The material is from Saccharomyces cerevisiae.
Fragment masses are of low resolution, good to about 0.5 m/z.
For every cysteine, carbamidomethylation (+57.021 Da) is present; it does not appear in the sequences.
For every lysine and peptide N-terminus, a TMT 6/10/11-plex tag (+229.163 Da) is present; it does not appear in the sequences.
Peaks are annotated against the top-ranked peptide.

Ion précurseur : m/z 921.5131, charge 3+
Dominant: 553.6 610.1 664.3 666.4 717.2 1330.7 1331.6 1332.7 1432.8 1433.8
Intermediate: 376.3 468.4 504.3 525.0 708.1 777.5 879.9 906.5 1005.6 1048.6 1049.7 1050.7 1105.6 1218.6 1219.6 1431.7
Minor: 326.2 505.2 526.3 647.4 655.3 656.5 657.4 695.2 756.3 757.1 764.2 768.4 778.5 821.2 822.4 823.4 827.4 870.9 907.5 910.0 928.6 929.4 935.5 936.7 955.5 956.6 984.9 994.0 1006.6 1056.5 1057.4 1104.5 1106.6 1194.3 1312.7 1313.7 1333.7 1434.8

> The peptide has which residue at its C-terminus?
The residue is lysine (K).

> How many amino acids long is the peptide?
Peptide length = 20 residues.

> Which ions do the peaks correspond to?
y1 (376.3), b6 2+ (468.4), y2 (504.3), y2 isotope (505.2), b7 2+ (525.0), b9 2+ (610.1), y3 (664.3), b10 2+ (666.4), b11-H2O 2+ or y10-NH3 2+ (708.1), b11 2+ (717.2), y4 (777.5), y4 isotope (778.5), b5 (822.4), b5 isotope (823.4), b14 2+ (879.9), y5 (906.5), y5 isotope (907.5), b6 (935.5), b16 2+ (994.0), y6 (1005.6), y6 isotope (1006.6), b7 (1048.6), y7 (1104.5), b8 (1105.6), b8 isotope (1106.6), b9 (1218.6), b9 isotope (1219.6), y9-H2O (1312.7), y9 (1330.7), b10 (1331.6), b10 isotope (1332.7), y10 (1431.7), b11 (1432.8), b11 isotope (1433.8)

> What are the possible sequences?
  EMAFNLLGLLTPEVVELCQK | 0.99

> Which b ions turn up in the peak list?
b5, b6, b7, b8, b9, b10, b11, b14 and b16.